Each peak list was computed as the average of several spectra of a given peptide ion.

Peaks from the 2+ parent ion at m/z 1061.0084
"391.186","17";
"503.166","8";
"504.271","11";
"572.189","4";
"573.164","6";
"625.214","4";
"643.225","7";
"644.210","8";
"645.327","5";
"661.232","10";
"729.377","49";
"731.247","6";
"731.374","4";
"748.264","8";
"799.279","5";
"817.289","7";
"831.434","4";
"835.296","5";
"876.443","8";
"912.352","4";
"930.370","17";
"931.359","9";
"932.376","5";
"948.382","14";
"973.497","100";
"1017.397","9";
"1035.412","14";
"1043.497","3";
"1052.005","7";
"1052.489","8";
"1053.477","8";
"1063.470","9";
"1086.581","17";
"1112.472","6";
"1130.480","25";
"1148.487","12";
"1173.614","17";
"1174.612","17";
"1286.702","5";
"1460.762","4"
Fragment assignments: y3 +SER 391.186, y4 +I 504.271, y6 +PQ 729.377, y7 +F 876.443, y8 +P 973.497, y9 +L 1086.581, y10 +S 1173.614, y11 +L 1286.702, y13 +SS 1460.762, b5 503.166, b7 +SA 661.232, b8 +S 748.264, b9 +S 835.296, b10 +L 948.382, b11 +S 1035.412, b12 +L 1148.487, b6-18 572.189, b6-17 573.164, b7-18 643.225, b7-17 644.210, b8-17 731.247, b9-18 817.289, b10-18 930.370, b10-17 931.359, b11-18 1017.397, b12-18 1130.480, prec-18^2 1052.005, prec-17^2 1052.489, b10-17 isotope 932.376, y10 isotope 1174.612
Likeliest peptide: SDANDSASSLSLPFPQISER, confident
Mods: none

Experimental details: Derived from Zea mays. How were the ions fragmented? By CID.